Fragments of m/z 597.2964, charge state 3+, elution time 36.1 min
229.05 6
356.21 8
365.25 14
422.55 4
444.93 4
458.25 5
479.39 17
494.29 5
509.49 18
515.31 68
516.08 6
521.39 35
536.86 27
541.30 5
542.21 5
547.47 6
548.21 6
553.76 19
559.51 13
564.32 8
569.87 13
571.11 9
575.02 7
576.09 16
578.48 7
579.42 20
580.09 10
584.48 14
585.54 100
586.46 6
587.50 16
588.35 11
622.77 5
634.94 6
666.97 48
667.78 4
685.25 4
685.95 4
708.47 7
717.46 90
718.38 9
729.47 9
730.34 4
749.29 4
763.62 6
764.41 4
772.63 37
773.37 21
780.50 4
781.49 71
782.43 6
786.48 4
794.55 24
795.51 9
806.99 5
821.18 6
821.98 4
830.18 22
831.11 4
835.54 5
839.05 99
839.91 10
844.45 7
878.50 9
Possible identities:
  IDQTM(ox)IDLDGTPNKGR: firm, 99%
PTMs: oxidation on M5
Chemical formula: C73H124N22O28S
Calculated mass: 1788.8676 Da
Precursor mass error: -0.1 ppm
Share of listed intensity explained: 42%
Backbone bonds with an ion: 8 of 15
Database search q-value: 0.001
Neutral mass: 1788.867 Da
Order not shown by the fragments: M5-I6, G10-R16
Peak labels: y7+ = 729.47, y7++ = 365.25, y8+ = 844.45, y9++ = 479.39, y10++ = 536.86, y12++ = 666.97, y13++ = 717.46, y14++ = 781.49, y14+++ = 521.39, y15++ = 839.05, b2+ = 229.05, b4+ = 458.25, y11-H2O++ = 584.48, y7+ iso1 = 730.34

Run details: Digestion was done with trypsin. Mass spectrometer: LTQ Orbitrap Velos. Fragmentation method: CID. Fragment m/z values are accurate only to about 0.5.